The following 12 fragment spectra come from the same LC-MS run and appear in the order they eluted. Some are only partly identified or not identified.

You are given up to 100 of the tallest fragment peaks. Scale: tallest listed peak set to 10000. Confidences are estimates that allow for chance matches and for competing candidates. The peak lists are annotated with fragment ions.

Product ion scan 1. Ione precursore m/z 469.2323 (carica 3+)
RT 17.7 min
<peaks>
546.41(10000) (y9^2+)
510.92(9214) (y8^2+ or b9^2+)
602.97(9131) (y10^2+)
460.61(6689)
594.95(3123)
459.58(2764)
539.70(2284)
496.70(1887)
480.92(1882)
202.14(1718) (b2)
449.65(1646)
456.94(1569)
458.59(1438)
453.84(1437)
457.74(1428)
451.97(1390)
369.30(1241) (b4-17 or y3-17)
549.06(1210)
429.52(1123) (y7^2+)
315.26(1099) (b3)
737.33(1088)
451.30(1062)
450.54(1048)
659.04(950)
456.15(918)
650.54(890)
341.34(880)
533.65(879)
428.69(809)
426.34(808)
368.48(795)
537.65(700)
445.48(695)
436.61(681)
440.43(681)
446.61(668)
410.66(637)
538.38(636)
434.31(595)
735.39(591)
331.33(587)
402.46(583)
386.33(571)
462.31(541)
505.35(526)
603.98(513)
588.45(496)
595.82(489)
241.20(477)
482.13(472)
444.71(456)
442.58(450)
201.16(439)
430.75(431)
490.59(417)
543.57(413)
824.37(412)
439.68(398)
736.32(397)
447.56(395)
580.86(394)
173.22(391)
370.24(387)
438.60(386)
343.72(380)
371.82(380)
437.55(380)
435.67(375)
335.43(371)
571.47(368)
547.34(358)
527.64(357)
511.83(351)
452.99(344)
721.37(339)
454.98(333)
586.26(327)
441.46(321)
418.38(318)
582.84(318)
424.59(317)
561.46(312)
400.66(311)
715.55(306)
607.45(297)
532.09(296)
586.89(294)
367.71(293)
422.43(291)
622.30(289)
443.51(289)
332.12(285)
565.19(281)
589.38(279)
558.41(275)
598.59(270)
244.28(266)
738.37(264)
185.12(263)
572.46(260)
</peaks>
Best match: SNLAYDNNKPNR
Reliability: fairly confident, 95%
PTMs: none | Theoretical neutral mass: 1404.6746 Da

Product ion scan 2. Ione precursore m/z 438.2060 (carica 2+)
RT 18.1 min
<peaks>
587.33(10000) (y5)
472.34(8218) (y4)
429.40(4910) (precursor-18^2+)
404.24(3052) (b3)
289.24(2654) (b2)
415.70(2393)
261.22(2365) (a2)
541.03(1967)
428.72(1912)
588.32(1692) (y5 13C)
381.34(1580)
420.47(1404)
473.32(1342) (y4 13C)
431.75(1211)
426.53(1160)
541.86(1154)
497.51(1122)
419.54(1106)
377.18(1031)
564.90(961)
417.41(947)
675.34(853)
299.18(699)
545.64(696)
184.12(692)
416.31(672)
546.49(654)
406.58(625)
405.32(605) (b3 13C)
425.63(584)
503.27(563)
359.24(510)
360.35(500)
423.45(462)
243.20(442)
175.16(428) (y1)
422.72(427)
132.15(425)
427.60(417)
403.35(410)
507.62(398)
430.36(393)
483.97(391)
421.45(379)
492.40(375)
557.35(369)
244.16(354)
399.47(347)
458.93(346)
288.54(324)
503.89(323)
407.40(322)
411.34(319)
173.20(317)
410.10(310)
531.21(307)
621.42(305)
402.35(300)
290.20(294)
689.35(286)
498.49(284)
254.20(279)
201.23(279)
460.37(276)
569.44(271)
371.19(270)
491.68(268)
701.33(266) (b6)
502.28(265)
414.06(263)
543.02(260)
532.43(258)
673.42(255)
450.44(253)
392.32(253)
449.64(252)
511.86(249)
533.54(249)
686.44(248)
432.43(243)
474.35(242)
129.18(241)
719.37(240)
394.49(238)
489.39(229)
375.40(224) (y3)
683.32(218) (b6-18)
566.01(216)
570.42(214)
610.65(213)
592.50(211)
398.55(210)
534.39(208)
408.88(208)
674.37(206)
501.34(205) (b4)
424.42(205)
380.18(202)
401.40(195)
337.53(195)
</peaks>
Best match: QC[Carbamidomethyl]DPTVR
Reliability: leaning, 80%
Could also be: none of these [doubtful, 20%]

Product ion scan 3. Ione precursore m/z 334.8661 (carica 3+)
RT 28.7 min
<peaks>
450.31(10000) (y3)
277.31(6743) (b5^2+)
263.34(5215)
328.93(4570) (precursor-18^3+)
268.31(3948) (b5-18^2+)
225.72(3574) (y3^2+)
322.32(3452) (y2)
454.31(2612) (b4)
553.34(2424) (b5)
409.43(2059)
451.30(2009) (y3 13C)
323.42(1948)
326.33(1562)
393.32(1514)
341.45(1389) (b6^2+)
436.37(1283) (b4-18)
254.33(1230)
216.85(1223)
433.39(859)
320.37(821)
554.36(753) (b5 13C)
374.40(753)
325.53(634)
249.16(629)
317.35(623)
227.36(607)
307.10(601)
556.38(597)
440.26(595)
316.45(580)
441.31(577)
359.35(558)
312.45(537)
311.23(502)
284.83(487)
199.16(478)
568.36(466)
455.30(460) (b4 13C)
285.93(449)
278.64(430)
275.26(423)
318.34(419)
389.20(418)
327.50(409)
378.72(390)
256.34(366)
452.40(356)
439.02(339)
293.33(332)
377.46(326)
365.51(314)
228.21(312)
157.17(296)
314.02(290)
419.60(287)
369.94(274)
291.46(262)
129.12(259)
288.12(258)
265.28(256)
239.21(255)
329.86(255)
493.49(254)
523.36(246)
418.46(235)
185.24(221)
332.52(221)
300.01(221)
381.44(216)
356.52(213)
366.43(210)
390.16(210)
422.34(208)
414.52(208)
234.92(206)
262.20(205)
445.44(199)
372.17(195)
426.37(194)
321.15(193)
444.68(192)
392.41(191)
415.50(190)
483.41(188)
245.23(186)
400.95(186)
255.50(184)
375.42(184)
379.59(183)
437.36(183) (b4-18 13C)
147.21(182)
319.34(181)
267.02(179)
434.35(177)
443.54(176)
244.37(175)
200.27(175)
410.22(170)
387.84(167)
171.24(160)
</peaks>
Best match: VRPTVQFR
Reliability: confident, 99%
PTMs: none | Theoretical neutral mass: 1001.5770 Da

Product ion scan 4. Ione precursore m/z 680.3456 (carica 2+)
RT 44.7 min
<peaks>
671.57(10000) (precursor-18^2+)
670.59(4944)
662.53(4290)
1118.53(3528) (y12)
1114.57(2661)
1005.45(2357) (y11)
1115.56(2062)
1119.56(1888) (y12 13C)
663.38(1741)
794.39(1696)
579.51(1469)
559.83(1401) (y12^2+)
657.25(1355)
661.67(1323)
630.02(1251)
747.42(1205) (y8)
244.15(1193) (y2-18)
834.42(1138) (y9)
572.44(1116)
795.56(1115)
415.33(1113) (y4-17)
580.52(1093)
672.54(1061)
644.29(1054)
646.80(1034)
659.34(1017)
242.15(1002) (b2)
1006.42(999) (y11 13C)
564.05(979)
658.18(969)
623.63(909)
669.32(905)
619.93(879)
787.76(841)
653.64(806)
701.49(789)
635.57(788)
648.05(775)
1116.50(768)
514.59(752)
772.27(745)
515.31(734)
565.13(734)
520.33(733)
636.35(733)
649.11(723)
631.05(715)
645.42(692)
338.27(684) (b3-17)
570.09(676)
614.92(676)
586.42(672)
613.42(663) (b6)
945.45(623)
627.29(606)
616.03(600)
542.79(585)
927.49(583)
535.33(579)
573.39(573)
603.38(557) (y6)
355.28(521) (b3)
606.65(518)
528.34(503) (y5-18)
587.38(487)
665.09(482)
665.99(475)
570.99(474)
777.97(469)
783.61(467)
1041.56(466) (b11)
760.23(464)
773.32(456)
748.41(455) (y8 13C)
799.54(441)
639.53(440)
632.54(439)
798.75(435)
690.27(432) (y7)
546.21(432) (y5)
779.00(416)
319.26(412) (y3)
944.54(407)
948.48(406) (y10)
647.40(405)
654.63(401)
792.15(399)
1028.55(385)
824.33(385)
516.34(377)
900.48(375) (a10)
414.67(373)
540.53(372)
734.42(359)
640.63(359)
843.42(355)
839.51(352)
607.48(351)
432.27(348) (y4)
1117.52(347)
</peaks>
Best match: IQIGNSGSGNIGDK
Reliability: confident, 99%
PTMs: none | Theoretical neutral mass: 1358.6790 Da

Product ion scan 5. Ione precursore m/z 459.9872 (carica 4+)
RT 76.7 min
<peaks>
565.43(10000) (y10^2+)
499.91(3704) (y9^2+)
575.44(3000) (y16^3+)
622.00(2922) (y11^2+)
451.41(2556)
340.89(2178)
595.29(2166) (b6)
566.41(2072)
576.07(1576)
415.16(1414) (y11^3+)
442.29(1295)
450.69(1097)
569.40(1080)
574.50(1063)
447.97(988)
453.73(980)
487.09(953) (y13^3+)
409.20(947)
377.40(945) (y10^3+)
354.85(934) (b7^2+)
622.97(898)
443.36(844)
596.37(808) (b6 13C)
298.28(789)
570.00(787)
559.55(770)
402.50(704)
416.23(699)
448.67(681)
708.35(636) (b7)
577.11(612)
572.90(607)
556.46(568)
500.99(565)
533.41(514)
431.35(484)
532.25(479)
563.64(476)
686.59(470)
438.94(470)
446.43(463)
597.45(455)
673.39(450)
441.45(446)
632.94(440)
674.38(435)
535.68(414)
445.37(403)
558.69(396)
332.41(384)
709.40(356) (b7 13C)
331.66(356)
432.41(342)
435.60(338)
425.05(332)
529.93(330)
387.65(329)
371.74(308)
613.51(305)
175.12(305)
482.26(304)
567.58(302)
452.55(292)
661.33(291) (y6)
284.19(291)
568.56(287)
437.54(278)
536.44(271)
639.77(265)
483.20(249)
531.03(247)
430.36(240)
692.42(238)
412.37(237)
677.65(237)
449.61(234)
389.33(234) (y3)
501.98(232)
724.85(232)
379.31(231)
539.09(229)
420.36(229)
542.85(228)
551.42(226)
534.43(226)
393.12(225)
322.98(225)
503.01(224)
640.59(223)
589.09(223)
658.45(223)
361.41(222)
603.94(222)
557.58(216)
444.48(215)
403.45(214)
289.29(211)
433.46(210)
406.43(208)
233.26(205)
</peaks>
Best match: IGHASEIMSHLQSGLEK
Reliability: confident, 99%
PTMs: none | Theoretical neutral mass: 1835.9200 Da

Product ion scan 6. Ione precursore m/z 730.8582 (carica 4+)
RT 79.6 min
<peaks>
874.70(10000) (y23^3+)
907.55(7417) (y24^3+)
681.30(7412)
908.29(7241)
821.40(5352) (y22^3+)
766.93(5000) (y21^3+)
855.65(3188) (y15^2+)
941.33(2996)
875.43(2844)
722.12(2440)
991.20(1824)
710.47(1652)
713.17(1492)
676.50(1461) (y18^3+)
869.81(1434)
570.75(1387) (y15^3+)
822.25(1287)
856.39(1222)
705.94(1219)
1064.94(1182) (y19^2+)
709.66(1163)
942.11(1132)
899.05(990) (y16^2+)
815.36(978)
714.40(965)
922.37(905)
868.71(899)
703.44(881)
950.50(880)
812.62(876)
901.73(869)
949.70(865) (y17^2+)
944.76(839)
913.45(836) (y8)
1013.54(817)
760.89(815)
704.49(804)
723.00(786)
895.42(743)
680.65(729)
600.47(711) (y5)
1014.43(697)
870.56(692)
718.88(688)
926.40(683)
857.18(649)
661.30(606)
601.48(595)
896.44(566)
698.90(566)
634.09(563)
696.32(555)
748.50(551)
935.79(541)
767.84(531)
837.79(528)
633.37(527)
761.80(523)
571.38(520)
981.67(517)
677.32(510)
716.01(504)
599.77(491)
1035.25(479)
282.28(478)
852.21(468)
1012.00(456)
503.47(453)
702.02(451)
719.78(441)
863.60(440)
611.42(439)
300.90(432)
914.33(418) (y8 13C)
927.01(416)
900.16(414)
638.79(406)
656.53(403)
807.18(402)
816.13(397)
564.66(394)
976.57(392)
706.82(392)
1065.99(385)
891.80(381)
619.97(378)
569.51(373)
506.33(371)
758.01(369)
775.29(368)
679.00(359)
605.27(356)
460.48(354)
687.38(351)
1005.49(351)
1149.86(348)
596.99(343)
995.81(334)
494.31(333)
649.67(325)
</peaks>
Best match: VTVC[Carbamidomethyl]YGLTETSPVTHQSFPTDPAEKR
Reliability: confident, 99%
PTMs: carbamidomethylation on C4 | Theoretical neutral mass: 2919.4073 Da

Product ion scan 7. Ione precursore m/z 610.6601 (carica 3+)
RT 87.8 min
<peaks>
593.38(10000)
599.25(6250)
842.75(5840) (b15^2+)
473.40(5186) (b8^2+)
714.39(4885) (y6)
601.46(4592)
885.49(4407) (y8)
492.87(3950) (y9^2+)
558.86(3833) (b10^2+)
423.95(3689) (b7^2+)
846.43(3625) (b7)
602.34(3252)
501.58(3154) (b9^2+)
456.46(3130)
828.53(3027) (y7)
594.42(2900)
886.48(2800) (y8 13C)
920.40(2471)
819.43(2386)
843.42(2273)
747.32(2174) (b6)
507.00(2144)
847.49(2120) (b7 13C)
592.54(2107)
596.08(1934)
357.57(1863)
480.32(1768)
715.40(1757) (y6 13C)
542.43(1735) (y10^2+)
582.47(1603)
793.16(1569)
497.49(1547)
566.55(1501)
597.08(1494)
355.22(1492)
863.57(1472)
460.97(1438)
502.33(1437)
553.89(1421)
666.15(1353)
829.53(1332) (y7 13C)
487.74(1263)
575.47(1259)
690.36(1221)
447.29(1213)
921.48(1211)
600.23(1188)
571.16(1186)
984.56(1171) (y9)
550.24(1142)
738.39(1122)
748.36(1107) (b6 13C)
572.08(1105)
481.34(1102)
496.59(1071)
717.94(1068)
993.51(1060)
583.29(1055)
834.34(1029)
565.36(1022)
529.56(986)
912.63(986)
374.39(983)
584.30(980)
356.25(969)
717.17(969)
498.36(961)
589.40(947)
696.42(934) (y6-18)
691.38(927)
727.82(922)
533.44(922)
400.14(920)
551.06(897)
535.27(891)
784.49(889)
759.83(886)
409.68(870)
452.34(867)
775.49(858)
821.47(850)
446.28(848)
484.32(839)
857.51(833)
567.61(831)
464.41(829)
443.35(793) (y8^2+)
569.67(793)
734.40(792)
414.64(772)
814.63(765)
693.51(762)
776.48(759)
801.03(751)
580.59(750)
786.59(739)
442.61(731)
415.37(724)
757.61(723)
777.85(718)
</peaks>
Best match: DFKQEVVVGNPEEIVK
Reliability: confident, 99%
PTMs: none | Theoretical neutral mass: 1828.9571 Da

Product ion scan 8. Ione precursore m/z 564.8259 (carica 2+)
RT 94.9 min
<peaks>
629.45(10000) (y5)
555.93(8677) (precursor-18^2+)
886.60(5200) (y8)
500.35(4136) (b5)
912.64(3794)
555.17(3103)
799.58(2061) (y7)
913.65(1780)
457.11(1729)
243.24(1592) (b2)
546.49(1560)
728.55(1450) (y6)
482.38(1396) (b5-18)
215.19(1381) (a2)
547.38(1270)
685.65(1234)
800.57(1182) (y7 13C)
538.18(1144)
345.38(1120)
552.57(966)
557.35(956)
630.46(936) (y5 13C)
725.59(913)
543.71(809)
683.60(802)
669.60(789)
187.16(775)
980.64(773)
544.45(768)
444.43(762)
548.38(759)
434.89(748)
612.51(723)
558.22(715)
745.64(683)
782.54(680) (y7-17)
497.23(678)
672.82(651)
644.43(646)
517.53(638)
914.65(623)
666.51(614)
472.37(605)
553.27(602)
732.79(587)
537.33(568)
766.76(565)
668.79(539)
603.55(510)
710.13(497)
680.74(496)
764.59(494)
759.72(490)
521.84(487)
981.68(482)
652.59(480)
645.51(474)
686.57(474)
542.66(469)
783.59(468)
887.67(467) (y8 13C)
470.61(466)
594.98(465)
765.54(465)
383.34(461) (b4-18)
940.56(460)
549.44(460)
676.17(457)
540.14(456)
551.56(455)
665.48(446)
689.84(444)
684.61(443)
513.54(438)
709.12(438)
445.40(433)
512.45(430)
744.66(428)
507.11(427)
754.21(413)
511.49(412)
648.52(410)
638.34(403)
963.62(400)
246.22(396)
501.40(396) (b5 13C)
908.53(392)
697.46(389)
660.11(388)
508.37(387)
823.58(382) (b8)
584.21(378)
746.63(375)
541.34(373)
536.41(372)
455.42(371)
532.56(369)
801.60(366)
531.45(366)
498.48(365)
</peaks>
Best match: LESAVPLLMR
Reliability: confident, 99%
PTMs: none | Theoretical neutral mass: 1127.6373 Da

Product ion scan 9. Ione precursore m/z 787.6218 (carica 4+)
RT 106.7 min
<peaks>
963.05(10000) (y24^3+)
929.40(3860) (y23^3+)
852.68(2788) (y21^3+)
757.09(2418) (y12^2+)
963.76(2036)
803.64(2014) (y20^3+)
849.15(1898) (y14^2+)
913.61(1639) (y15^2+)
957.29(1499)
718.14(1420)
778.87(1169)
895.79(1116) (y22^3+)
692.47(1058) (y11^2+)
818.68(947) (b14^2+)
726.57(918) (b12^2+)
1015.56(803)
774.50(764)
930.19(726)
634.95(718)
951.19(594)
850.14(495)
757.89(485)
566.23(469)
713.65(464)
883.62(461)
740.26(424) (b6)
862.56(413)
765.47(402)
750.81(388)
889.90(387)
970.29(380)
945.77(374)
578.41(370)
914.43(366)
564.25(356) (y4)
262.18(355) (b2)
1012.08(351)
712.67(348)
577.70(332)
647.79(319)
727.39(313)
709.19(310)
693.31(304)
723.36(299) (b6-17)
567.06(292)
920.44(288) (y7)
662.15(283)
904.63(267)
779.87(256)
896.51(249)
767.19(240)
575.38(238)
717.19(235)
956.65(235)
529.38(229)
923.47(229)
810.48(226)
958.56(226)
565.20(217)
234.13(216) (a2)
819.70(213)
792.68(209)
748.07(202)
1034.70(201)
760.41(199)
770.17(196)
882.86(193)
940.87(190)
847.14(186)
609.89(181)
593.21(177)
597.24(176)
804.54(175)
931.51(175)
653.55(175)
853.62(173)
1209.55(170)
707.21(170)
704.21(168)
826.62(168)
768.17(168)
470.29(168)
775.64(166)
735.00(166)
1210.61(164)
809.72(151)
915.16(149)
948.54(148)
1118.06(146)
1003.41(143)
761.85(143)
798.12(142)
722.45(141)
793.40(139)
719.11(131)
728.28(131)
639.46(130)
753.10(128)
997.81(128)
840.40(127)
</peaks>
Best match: NFTTEFPEDKIELAEDNPHNLEFNQR
Reliability: confident, 99%
PTMs: none | Theoretical neutral mass: 3146.4581 Da

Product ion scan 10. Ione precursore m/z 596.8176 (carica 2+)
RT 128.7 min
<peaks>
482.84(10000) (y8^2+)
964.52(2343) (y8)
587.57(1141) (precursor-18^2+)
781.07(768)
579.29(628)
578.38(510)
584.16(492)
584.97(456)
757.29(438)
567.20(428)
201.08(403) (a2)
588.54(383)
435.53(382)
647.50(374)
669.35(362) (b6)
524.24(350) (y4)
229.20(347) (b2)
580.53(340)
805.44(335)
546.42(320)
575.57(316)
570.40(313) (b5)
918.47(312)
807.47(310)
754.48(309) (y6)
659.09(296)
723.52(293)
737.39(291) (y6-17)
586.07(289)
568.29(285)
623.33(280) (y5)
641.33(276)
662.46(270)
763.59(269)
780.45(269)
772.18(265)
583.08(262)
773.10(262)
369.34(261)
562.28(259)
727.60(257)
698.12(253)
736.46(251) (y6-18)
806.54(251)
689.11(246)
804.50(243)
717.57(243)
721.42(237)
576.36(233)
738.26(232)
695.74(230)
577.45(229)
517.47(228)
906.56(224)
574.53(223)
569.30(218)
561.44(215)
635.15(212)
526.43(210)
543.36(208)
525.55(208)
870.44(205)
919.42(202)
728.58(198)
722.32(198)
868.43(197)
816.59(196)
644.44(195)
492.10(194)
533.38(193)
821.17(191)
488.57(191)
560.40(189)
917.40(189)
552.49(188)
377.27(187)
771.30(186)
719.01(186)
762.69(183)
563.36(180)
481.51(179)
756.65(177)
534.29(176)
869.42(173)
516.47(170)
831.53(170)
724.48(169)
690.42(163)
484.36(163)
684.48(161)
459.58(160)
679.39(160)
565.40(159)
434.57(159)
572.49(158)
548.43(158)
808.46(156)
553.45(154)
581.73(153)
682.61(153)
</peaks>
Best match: DIPLMVFETK
Reliability: fairly confident, 95%
PTMs: none | Theoretical neutral mass: 1191.6209 Da

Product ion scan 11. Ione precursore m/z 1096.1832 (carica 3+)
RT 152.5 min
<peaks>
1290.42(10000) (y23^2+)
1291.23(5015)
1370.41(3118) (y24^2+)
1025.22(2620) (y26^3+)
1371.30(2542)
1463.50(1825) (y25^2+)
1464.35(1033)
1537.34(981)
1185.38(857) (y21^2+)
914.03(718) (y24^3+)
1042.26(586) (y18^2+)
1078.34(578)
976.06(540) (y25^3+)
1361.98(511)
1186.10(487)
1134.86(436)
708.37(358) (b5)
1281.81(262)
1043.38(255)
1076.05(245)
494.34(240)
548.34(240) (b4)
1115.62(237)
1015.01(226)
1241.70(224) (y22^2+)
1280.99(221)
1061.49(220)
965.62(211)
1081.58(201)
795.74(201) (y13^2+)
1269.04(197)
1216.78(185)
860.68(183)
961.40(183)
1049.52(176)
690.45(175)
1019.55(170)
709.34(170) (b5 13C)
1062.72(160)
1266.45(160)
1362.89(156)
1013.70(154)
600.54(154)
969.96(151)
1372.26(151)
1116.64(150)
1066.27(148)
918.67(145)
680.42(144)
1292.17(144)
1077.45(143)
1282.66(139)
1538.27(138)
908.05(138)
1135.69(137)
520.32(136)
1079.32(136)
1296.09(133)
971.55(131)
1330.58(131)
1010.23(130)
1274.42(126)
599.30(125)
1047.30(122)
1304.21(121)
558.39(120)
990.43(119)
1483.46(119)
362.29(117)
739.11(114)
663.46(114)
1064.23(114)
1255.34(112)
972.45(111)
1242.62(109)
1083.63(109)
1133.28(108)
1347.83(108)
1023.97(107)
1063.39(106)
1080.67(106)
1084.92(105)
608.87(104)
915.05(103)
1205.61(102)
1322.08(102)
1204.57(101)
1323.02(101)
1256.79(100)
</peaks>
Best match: TLFWC[Carbamidomethyl]PITNAGSEGYLEMTPEEELKWGK
Reliability: confident, 99%
PTMs: carbamidomethylation on C5 | Theoretical neutral mass: 3285.5362 Da

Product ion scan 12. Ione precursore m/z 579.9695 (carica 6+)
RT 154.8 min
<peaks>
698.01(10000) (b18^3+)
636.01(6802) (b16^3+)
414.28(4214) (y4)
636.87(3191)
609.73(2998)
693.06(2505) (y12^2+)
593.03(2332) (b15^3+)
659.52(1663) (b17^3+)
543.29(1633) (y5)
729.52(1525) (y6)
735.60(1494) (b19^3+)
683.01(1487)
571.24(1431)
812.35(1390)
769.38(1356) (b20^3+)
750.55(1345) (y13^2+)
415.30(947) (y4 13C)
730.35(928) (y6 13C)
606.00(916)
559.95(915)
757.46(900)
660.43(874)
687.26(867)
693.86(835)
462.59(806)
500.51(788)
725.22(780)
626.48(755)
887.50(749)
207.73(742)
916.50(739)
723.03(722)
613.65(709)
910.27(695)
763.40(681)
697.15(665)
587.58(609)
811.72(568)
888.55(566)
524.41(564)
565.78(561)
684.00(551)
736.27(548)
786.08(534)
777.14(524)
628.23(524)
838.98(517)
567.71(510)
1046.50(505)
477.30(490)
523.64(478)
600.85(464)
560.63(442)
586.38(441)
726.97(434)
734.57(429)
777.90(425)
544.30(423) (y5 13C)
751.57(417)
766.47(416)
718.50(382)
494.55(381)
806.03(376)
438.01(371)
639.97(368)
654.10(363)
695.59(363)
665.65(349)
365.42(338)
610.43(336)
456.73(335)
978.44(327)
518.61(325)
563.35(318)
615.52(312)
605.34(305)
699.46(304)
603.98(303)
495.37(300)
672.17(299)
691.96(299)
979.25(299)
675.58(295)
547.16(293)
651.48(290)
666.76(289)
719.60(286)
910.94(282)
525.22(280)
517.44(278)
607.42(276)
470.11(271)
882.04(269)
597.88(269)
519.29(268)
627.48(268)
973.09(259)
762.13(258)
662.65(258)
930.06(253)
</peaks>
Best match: LKELC[Carbamidomethyl]PDAKHELELVEADLTKPESWEPAVK
Reliability: fairly confident, 90%
PTMs: carbamidomethylation on C5 | Theoretical neutral mass: 3473.7752 Da

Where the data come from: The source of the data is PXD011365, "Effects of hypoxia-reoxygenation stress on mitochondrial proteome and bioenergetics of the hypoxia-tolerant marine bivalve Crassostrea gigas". The material is from Magallana gigas. Sample details: material: gill mitochondria; extract: phosphoprotein-enriched mitochondrial proteins. The proteins had been digested by trypsin. The fragments were produced by CID. Low-resolution MS/MS; allow 0.5 m/z on fragment masses.